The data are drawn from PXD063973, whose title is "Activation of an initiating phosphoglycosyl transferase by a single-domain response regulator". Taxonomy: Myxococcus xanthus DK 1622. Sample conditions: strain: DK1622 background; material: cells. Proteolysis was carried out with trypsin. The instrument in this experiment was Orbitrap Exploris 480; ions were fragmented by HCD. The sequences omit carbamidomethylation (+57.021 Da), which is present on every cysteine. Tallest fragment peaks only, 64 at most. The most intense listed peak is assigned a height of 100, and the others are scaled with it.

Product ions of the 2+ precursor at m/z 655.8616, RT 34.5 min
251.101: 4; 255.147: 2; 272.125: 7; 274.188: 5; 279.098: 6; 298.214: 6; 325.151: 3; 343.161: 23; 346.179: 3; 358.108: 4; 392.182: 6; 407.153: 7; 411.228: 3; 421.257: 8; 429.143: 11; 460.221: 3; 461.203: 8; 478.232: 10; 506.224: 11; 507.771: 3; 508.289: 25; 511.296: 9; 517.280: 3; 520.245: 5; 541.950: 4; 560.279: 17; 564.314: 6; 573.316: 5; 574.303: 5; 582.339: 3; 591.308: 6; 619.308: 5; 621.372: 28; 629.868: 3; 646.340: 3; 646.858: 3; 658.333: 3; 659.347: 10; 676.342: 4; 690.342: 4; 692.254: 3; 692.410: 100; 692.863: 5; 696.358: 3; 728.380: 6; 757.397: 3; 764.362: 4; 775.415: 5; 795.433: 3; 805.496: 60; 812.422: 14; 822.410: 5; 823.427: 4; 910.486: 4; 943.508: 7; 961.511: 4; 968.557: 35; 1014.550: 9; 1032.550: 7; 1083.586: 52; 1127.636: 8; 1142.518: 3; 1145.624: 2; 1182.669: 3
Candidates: {"AGVDYIALSFVR": "very strong, 99%"}
Formula: C61H95N15O17
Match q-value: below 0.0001
Species: Myxococcus xanthus
Neutral mass: 1309.709 Da
Identified fragments:
251.101: 4 int(DY-CO); 255.147: 2 n/a; 272.125: 7 int(GVD); 274.188: 5 y2; 279.098: 6 int(DY); 298.214: 6 int(IAL); 325.151: 3 b4-H2O; 343.161: 23 b4; 346.179: 3 n/a; 358.108: 4 n/a; 392.182: 6 int(DYI); 407.153: 7 n/a; 411.228: 3 n/a; 421.257: 8 y3; 429.143: 11 n/a; 460.221: 3 n/a; 461.203: 8 n/a; 478.232: 10 a5; 506.224: 11 b5; 507.771: 3 n/a; 508.289: 25 y4; 511.296: 9 n/a; 517.280: 3 n/a; 520.245: 5 n/a; 541.950: 4 n/a; 560.279: 17 n/a; 564.314: 6 n/a; 573.316: 5 n/a; 574.303: 5 n/a; 582.339: 3 n/a; 591.308: 6 n/a; 619.308: 5 b6; 621.372: 28 y5; 629.868: 3 n/a; 646.340: 3 n/a; 646.858: 3 precursor-H2O++; 658.333: 3 n/a; 659.347: 10 n/a; 676.342: 4 n/a; 690.342: 4 b7; 692.254: 3 n/a; 692.410: 100 y6; 692.863: 5 n/a; 696.358: 3 n/a; 728.380: 6 n/a; 757.397: 3 n/a; 764.362: 4 n/a; 775.415: 5 n/a; 795.433: 3 n/a; 805.496: 60 y7; 812.422: 14 n/a; 822.410: 5 n/a; 823.427: 4 n/a; 910.486: 4 n/a; 943.508: 7 n/a; 961.511: 4 n/a; 968.557: 35 y8; 1014.550: 9 n/a; 1032.550: 7 n/a; 1083.586: 52 y9; 1127.636: 8 n/a; 1142.518: 3 n/a; 1145.624: 2 n/a; 1182.669: 3 n/a